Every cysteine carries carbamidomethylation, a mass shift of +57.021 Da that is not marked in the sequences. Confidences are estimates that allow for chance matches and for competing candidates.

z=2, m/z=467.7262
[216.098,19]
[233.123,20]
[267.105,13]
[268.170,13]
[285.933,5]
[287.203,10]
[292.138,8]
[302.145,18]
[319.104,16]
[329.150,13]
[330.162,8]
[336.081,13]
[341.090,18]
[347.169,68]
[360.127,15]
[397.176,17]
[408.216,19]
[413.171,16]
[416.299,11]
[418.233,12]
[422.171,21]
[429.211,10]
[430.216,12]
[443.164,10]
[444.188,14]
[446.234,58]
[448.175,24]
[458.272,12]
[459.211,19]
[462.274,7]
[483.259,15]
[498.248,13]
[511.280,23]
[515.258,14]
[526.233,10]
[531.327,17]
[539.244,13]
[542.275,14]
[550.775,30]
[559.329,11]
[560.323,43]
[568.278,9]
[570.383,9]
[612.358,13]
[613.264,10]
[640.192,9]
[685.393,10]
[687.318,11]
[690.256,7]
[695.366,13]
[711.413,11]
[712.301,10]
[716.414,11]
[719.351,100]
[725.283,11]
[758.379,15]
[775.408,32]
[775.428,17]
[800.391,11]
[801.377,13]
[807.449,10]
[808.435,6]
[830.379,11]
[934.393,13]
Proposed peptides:
  SQCLVN[Deamidated]GR [0.90]
Calculated monoisotopic mass: 933.4338 Da | Precursor error: +4.3 ppm | Intensity explained: 27% | Bonds covered: 4 of 7 | Protein match: GabD, succinate-semialdehyde dehydrogenase (gabD, Q57BN6) | Species: Brucella abortus | Stretches of unproven order: S1-Q2, N6-R8
Fragment ions: 719.351 y6, 347.169 y3, 446.234 y4, 216.098 b2, 459.211 precursor-17^2, 830.379 y7-17, 559.329 y5, 429.211 y4-17

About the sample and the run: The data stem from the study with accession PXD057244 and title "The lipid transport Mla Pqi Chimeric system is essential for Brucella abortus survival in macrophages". Sample origin: Brucella abortus. Digested with trypsin. Which instrument? timsTOF Pro.